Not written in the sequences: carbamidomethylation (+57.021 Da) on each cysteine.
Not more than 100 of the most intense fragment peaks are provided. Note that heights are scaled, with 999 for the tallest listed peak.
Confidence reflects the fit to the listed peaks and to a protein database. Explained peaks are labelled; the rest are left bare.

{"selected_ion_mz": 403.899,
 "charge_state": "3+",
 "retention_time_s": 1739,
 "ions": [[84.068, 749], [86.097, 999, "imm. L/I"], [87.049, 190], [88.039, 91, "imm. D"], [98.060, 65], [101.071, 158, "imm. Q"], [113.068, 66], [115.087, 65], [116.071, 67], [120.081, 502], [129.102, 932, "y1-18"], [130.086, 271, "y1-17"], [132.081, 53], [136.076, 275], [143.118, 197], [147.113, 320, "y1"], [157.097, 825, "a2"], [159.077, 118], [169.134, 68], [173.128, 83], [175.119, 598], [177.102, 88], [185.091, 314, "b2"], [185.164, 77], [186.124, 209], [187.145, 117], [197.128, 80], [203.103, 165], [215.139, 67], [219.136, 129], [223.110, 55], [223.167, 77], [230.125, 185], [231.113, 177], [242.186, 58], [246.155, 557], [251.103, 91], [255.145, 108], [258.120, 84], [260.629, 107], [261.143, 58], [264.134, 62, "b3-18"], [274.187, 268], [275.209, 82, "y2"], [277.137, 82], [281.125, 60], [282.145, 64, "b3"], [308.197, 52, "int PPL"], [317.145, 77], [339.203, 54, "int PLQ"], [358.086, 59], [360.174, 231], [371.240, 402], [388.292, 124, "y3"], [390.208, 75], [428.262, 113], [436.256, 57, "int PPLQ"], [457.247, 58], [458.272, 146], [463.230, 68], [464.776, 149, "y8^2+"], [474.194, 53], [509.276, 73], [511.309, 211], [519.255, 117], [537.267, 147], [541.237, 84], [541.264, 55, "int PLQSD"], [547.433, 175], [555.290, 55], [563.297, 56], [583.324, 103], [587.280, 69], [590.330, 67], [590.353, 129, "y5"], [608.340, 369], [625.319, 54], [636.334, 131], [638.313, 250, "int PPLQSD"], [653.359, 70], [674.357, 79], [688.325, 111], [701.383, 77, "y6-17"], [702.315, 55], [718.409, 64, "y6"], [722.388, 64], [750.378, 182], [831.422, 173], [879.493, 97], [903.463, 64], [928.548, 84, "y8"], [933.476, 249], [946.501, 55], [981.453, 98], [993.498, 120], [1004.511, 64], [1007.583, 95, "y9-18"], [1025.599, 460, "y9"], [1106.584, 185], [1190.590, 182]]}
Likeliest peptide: SPPPLQSDLKK
Est. probability: 0.99
Elemental formula: C54H92N14O17
Cleavages seen: 7 of 10
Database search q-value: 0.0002
Order not fixed by the main ion series: S1-P2, P4-L5, S7-D8

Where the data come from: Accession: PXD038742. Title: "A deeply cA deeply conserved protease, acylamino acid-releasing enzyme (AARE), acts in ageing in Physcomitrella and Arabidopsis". Protein cleavage by trypsin. Spectrometer: Q Exactive.